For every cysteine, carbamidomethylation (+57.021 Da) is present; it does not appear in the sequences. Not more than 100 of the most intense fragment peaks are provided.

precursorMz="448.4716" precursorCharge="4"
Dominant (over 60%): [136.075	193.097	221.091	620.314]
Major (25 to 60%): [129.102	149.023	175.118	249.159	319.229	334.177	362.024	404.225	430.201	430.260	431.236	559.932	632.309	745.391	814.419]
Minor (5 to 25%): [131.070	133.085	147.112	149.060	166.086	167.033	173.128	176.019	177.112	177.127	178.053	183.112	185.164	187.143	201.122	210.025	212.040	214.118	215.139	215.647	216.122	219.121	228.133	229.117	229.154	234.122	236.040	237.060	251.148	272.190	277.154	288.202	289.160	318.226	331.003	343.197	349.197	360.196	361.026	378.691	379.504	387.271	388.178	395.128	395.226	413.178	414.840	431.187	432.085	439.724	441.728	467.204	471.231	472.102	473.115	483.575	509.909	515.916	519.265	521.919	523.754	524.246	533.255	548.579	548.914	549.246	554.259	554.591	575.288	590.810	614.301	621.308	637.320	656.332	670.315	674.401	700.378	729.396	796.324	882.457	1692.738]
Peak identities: 175.118 = y1, 289.160 = y2, 360.196 = y3, 575.288 = y5, 632.309 = y6, 745.391 = y7, 882.457 = y8, 441.728 = y8^2, 590.810 = y11^2, 656.332 = y12^2, 483.575 = y13^3, 471.231 = y4-NH3, 614.301 = y6-H2O, 228.133 = a2
What it could be: {"[+27.9949]-LNSHMNALHLGSQANR": "low", "LNS[+27.9949]HMNALHLGSQANR": "low"}

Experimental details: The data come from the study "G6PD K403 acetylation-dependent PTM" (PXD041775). Taxon: Homo sapiens. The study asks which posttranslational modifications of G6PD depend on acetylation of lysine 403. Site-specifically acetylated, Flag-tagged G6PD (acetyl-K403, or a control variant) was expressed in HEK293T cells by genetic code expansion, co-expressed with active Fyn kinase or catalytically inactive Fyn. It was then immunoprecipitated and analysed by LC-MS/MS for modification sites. The sample: strain: HEK293T; material: immunoprecipitated Flag-tagged G6PD (gel band); extract: anti-Flag immunoprecipitation, in-gel tryptic digest. Enzyme used for proteolysis: trypsin. Peptides were fragmented with HCD and the spectra were recorded on Q Exactive.